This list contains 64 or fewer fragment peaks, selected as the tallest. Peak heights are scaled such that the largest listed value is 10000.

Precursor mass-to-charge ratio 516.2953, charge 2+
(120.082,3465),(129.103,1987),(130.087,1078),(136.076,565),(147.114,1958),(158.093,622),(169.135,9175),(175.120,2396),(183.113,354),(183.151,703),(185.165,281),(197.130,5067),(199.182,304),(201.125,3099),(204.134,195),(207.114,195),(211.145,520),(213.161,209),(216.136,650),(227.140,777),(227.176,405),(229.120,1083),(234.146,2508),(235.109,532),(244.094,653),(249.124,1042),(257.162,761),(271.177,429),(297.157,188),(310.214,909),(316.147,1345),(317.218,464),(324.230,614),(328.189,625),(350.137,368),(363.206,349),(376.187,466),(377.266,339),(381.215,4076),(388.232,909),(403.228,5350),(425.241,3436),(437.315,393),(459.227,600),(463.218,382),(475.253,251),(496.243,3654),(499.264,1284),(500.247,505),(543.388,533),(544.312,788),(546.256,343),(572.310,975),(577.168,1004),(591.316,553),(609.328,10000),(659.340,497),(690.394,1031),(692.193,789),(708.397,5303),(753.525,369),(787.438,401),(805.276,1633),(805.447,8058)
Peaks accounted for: 147.114 y(1) +K; 234.146 y(2) +S; 381.215 y(3) +F; 496.243 y(4) +D; 609.328 y(5) +I; 708.397 y(6) +V; 805.447 y(7) +P; 403.228 y(7)^2; 227.140 b(2) +(ac)-AI; 129.103 y(1)-H2O; 130.087 y(1)-NH3; 216.136 y(2)-H2O; 363.206 y(3)-H2O; 591.316 y(5)-H2O; 787.438 y(7)-H2O; 169.135 int PV-CO; 183.151 int IP-CO; 185.165 int VI-CO; 197.130 int PV; 201.125 int ID-CO; 207.114 int FS-CO; 211.145 int IP; 213.161 int VI; 229.120 int ID; 235.109 int FS; 310.214 int IPV; 328.189 int VID; 350.137 int DFS; 376.187 int IDF; 425.241 int PVID; 463.218 int IDFS; 572.310 int PVIDF; 659.340 int PVIDFS; 120.082 Imm-F
Call: (ac)-AIPVIDFSK
Confidence in the match: near certain, 99%
Next best: none close
Modifications: acetylation on the N-terminus | Calculated mass: 1030.5699 Da | Cleavages seen: 7 of 8 | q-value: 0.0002 | Neutral mass: 1030.576 Da

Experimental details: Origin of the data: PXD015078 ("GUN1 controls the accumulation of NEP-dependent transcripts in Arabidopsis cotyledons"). The biological source of the sample is Arabidopsis thaliana. The sample: strain: Col-0; genotype: wild type; material: seedlings (cotyledons); treatment: lincomycin; time: 6 days after sowing; extract: soluble protein fraction. Proteins were subjected to digestion with trypsin. Instrument for these spectra: Q Exactive.